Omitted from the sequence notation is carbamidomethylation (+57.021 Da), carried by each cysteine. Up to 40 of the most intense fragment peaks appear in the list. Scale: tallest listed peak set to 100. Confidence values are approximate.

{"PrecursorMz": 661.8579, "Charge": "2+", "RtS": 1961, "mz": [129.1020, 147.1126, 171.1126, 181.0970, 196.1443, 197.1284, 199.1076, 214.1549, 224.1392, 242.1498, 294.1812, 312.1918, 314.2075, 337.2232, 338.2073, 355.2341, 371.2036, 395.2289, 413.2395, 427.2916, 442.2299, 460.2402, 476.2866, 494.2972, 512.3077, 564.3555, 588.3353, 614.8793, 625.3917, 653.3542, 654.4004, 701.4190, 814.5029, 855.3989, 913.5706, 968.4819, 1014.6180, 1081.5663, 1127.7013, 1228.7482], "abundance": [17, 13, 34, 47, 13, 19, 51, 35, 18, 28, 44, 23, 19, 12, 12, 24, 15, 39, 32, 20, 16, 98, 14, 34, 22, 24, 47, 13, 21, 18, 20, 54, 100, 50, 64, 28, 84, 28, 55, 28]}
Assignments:
- 129.1020: y1-H2O
- 147.1126: y1
- 214.1549: a2
- 224.1392: b2-H2O
- 242.1498: b2
- 337.2232: b3-H2O
- 338.2073: b3-NH3
- 355.2341: b3
- 371.2036: y3
- 855.3989: y7
- 968.4819: y8
- 1081.5663: y9
Best match: QLLLGTYYSHK (confidence 99%)
Modified residues: none; Formula: C62H95N15O17; Monoisotopic mass: 1321.7030 Da; Share of listed intensity explained: 21%; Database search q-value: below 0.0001; Measured neutral mass: 1321.701 Da

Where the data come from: Species: Prevotella intermedia ATCC 25611 = DSM 20706. Digestion of the proteins employed trypsin. MS used: Orbitrap Fusion Lumos.